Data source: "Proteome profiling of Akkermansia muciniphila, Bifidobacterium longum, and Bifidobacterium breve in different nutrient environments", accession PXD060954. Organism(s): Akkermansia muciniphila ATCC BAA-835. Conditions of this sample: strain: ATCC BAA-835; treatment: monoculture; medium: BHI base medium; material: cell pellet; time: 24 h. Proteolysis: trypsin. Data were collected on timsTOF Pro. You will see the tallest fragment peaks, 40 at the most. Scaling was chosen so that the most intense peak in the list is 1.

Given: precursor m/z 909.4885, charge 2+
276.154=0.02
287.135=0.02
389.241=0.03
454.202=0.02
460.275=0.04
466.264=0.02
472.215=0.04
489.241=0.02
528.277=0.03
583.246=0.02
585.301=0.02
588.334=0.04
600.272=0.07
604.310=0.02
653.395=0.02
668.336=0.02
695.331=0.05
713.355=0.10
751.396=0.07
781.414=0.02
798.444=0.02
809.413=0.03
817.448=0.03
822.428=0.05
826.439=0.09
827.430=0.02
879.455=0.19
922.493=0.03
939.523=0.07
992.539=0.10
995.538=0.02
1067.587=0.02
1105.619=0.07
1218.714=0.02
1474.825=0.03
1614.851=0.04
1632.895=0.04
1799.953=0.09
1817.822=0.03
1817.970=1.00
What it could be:
  GQTGQQLLLGAYQALEK, 99%
Calculated mass: 1816.9683 Da | Mass error: -3.2 ppm | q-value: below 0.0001 | Protein match: succinate dehydrogenase (Amuc_0985, B2UQS9) | Protein's organism: Akkermansia muciniphila | Neutral mass: 1816.962 Da
Ion assignments: 1817.970 is precursor; 879.455 is y8; 992.539 is y9; 713.355 is b7; 826.439 is b8; 600.272 is b6; 1105.619 is y10; 939.523 is b9; 751.396 is y6; 822.428 is y7; 472.215 is b5; 1632.895 is y15; 460.275 is y4; 588.334 is y5; 922.493 is b9-NH3; 1474.825 is y13; 389.241 is y3; 809.413 is b8-NH3; 1218.714 is y11; 583.246 is b6-NH3; 276.154 is y2; 287.135 is b3; 798.444 is a8; 454.202 is b5-H2O; 1067.587 is b11